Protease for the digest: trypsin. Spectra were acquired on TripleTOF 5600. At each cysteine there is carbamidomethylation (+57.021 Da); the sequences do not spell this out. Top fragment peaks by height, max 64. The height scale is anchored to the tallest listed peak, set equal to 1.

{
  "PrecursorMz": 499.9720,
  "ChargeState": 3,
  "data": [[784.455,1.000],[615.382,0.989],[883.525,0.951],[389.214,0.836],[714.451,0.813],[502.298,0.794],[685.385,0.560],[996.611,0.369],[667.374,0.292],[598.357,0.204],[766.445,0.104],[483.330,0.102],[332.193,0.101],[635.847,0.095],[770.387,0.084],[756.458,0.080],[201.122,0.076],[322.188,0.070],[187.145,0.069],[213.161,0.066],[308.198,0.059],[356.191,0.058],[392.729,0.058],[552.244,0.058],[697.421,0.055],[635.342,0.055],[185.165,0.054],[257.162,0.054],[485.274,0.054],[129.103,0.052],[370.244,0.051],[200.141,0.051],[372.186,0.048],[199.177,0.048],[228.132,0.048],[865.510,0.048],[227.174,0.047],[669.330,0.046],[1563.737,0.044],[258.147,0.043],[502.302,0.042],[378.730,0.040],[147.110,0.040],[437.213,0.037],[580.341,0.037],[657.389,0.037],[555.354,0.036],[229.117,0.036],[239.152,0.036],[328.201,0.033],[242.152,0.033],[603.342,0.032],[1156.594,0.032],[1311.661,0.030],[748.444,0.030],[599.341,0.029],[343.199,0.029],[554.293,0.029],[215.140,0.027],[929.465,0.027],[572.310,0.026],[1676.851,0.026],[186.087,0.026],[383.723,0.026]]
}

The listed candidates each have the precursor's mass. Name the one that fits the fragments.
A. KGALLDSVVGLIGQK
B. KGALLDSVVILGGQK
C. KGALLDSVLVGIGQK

Option B. Ion types: b and y; matched: 14 for A, 18 for B and 13 for C.

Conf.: near certain, 99%
Peak labels: b8+ = 784.455, y6+ = 615.382, b9+ = 883.525, y4+ = 389.214, y7+ = 714.451, y5+ = 502.298, b7+ = 685.385, b10+ = 996.611, b7-H2O+ = 667.374, b6+ = 598.357, b8-H2O+ = 766.445, b5+ = 483.330, y3+ = 332.193, a8+ = 756.458, int LD-CO = 201.122, int VI = 213.161, y6++ = 308.198, int LGGQ = 356.191, b8++ = 392.729, y7-NH3+ = 697.421, int VI-CO = 185.165, b3+ = 257.162, y5-NH3+ = 485.274, y1-H2O+ = 129.103, b4+ = 370.244, y4-NH3+ = 372.186, int LGG = 228.132, b9-H2O+ = 865.510, int LL = 227.174, y2-NH3+ = 258.147, y1+ = 147.110, b6-H2O+ = 580.341, a7+ = 657.389, b11++ = 555.354, int LD = 229.117, b3-H2O+ = 239.152, int GAL = 242.152, b7++ = 343.199, int GQ = 186.087, b8-H2O++ = 383.723